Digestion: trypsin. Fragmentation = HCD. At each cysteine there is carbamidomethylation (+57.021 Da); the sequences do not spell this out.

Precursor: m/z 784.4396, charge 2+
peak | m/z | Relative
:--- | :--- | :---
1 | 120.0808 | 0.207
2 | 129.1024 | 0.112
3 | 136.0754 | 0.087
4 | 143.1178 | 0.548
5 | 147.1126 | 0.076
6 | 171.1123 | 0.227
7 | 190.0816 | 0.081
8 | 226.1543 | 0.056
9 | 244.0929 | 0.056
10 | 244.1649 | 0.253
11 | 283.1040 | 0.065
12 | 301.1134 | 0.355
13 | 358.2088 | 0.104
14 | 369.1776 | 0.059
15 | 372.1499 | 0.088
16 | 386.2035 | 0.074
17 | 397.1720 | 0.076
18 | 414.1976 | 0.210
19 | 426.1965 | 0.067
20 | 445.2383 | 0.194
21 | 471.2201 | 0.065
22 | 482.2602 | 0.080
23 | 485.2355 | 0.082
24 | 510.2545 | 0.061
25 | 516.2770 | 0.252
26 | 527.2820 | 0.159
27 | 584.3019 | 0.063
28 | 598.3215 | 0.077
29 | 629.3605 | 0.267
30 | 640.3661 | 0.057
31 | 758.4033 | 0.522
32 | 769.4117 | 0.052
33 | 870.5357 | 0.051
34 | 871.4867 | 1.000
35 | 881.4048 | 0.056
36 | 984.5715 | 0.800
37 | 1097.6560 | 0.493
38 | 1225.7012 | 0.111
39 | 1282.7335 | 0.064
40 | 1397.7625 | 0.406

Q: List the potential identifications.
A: AVN[Deamidated]GQLLLELASNPK
Conf.: 0.99

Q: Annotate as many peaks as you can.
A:
- 129.1024: y1-H2O
- 143.1178: a2
- 147.1126: y1
- 171.1123: b2
- 226.1543: y2-H2O
- 244.1649: y2
- 301.1134: internal-N[Deamidated]GQ
- 358.2088: y3
- 386.2035: internal-LASN
- 414.1976: internal-N[Deamidated]GQL
- 445.2383: y4
- 471.2201: b5
- 516.2770: y5
- 584.3019: b6
- 629.3605: y6
- 758.4033: y7
- 871.4867: y8
- 984.5715: y9
- 1097.6560: y10
- 1282.7335: y12
- 1397.7625: y13

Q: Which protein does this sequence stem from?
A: D-inositol 3-phosphate glycosyltransferase (mshA, A0A2B4S1J8), residues 25 to 39.